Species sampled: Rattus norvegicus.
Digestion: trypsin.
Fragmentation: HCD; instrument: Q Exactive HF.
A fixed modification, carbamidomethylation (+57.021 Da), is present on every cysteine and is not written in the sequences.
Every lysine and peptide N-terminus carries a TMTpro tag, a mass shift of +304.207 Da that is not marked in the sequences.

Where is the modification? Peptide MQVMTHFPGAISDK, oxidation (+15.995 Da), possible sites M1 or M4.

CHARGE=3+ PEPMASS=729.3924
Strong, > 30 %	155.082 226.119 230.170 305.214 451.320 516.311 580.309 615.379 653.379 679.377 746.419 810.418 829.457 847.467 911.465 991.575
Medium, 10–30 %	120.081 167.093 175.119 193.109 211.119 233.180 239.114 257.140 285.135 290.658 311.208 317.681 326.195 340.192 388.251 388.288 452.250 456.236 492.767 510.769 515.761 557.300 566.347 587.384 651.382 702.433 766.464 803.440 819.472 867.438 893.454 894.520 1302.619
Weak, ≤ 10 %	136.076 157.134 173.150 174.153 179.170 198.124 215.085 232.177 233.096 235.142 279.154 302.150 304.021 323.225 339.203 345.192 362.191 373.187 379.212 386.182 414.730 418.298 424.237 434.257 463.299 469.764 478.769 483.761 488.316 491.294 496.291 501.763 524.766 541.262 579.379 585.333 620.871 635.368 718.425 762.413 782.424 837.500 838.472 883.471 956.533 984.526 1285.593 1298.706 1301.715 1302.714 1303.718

The residue carrying it is M1: M(ox)QVMTHFPGAISDK. Take b1 at 452.250, b2 at 580.309 and b3 at 679.377: this evidence fits M1 and not M4.

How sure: almost certain
Fragment ions: [(120.081, "immonium F"), (226.119, "PGA internal"), (302.150, "FPG internal"), (305.214, "cleaved tag"), (339.203, "PGAI internal"), (373.187, "FPGA internal"), (386.182, "THF internal"), (451.320, "y1"), (452.250, "b1"), (496.291, "y7^2+"), (515.761, "b6-H2O^2+"), (516.311, "b2-CH4SO"), (524.766, "b6^2+"), (541.262, "PGAISD internal"), (566.347, "y2"), (580.309, "b2"), (615.379, "b3-CH4SO"), (635.368, "y3-H2O"), (651.382, "a3"), (653.379, "y3"), (679.377, "b3"), (746.419, "b4-CH4SO"), (766.464, "y4"), (782.424, "a4"), (810.418, "b4"), (837.500, "y5"), (847.467, "b5-CH4SO"), (883.471, "a5"), (893.454, "b5-H2O"), (894.520, "y6"), (911.465, "b5"), (984.526, "b6-CH4SO"), (991.575, "y7")]